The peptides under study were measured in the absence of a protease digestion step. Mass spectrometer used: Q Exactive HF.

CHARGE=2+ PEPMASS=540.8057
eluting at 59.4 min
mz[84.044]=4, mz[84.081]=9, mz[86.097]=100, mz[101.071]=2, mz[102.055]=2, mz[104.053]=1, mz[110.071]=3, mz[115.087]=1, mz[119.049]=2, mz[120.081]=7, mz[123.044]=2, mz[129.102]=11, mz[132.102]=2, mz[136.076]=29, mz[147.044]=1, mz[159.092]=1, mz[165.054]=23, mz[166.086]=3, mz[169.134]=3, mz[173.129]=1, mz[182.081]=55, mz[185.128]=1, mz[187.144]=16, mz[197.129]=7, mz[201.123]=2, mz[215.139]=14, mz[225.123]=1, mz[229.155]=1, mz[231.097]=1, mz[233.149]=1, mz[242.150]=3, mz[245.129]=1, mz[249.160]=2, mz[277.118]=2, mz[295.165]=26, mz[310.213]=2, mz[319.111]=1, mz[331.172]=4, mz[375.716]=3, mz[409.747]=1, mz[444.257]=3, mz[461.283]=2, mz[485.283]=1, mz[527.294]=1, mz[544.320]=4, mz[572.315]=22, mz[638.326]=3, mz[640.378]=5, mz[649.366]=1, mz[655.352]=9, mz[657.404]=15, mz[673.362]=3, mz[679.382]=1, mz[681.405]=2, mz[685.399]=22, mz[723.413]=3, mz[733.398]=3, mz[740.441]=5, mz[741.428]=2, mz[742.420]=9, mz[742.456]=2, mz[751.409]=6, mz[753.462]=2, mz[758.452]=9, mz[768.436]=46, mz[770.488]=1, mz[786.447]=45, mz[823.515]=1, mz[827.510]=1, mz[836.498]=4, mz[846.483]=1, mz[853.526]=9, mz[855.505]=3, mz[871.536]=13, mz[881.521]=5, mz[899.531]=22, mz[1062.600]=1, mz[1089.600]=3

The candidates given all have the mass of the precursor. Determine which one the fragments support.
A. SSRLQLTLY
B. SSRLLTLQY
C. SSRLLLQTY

A - SSRLQLTLY.

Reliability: confident, 99%
Ions assigned: 182.081 y1; 295.165 y2; 331.172 b3; 444.257 b4; 572.315 b5; 685.399 b6; 786.447 b7; 899.531 b8; 768.436 b7-H2O; 881.521 b8-H2O; 544.320 a5; 657.404 a6; 758.452 a7; 871.536 a8; 187.144 internal LT-CO; 197.129 internal LT-H2O; 215.139 internal LT; 242.150 internal LQ; 485.283 internal SRLQ; 84.044 imm Q-NH3; 86.097 imm L/I; 101.071 imm Q; 136.076 imm Y